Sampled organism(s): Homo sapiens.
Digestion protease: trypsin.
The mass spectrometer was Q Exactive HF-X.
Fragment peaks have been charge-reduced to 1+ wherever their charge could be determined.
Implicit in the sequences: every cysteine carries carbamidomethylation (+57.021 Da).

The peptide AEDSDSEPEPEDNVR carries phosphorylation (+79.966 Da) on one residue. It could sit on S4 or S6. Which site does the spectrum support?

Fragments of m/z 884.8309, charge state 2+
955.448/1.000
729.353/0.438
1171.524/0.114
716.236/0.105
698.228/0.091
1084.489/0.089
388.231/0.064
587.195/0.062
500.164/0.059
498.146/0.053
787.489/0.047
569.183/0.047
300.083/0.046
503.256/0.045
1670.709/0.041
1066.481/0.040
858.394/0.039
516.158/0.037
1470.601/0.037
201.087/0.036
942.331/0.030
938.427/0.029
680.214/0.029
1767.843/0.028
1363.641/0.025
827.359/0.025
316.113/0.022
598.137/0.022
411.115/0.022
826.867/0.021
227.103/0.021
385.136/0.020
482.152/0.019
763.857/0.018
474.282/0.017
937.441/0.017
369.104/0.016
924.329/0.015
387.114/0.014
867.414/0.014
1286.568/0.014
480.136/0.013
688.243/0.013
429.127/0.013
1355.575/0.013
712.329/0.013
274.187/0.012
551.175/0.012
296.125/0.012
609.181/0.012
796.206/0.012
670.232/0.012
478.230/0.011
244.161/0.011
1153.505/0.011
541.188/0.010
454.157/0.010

A fit to b(5) at 598.137 and y(10) at 1171.524 is obtained with S4 and not with S6. Modification site S4, peptide AEDS[+79.9663]DSEPEPEDNVR.

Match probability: 99%
Fragment ions: 201.087 b(2) | 227.103 internal-EP | 274.187 y(2) | 316.113 b(3) | 385.136 b(4)-H3PO4 | 388.231 y(3) | 478.230 y(8)^2 | 500.164 b(5)-H3PO4 | 503.256 y(4) | 587.195 b(6)-H3PO4 | 598.137 b(5) | 712.329 y(6)-NH3 | 716.236 b(7)-H3PO4 | 729.353 y(6) | 796.206 b(7)-H2O | 858.394 y(7) | 937.441 y(8)-H2O | 938.427 y(8)-NH3 | 942.331 b(9)-H3PO4 | 955.448 y(8) | 1066.481 y(9)-H2O | 1084.489 y(9) | 1153.505 y(10)-H2O | 1171.524 y(10) | 1355.575 y(12)-H3PO4 | 1470.601 y(13)-H3PO4